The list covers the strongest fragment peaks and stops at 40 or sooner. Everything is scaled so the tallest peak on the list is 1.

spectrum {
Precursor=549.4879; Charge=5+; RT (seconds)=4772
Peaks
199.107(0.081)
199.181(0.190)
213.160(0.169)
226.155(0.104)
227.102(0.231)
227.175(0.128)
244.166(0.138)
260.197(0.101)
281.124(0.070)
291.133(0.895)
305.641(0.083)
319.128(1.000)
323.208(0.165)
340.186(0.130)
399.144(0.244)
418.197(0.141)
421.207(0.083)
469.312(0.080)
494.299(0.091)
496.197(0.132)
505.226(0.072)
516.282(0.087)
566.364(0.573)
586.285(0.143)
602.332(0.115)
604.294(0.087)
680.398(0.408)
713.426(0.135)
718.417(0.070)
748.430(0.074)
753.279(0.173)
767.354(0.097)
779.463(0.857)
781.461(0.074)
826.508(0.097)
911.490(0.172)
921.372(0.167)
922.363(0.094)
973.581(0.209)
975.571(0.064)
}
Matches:
1) HTC(+57.02)PPC(+57.02)PAPELLGGPSVFLFPPKPK (prob. 0.90)
Chemical formula: C128H195N31O32S2; Calculated mass: 2742.4026 Da; Precursor mass error: +0.2 ppm; Backbone bonds with an ion: 10 of 24; Cleavage: one end was not made by the enzyme
Identified fragments: 244.17 y2 | 469.31 y4 | 566.36 y5 | 713.43 y6 | 826.51 y7 | 973.58 y8 | 399.14 b3 | 496.20 b4 | 753.28 b6 | 921.37 b8 | 226.16 y2-H2O | 323.21 int PPK | 340.19 int PEL

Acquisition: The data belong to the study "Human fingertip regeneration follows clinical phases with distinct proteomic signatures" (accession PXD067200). The sample under study is from Homo sapiens. Enzyme used for proteolysis: trypsin. Spectra were acquired on Q Exactive HF.